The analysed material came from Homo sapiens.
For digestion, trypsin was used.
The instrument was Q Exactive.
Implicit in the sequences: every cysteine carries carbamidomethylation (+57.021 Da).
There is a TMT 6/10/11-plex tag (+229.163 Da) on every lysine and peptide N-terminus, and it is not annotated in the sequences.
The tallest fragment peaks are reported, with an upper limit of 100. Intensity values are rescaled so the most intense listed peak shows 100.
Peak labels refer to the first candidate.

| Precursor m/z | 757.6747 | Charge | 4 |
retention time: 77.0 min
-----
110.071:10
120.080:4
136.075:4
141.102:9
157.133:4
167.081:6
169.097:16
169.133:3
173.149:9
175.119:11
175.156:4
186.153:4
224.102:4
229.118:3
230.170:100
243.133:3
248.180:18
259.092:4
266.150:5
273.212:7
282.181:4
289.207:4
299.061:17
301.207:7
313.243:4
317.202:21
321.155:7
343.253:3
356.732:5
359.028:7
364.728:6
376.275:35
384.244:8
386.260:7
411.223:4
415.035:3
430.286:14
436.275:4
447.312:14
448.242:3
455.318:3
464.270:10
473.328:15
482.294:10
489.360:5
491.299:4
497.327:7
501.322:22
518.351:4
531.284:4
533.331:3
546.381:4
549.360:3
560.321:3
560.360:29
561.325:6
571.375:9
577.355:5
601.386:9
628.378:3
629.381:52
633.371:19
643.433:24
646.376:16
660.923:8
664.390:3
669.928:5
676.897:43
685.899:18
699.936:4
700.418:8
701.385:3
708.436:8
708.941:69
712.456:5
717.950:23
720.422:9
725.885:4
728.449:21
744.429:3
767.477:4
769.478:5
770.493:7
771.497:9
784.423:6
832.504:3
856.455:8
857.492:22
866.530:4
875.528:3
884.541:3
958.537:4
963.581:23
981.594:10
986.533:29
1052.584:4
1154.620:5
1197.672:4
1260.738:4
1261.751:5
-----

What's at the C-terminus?
It is lysine (K).

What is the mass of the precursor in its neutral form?
It is 3026.670 Da, since (m/z − 1.00728) × 4 gives that value.

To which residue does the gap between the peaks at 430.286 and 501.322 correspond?
Gap: 71.036 | Match: alanine (A) | Residue mass: 71.037

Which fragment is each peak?
230.170	intact tag
282.181	internal PAI
289.207	a1
317.202	b1
356.732	y5-H3PO4^2+
376.275	y1
411.223	internal EPAI
430.286	b2
447.312	y2
473.328	a3
482.294	y8-H3PO4^2+
501.322	b3
531.284	y8^2+
546.381	y3
571.375	internal NVK
601.386	a4
629.381	b4
643.433	y4
660.923	y9-H3PO4^2+
700.418	internal ENVK
712.456	y5-H3PO4
728.449	b5
767.477	y11-H3PO4^2+
769.478	y6-H3PO4
857.492	b6
866.530	y7-H3PO4
958.537	a7
963.581	y8-H3PO4
986.533	b7
1154.620	b9

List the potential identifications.
1) SLAQVEEPAIENVKPPGS[+79.9663]PVAK (confidence 99%)

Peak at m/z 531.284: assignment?
The ion y8^2+ gives the peak at m/z 531.284; it corresponds to the last 8 residues (PPGSPVAK), charge 2+.

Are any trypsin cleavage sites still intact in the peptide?
None.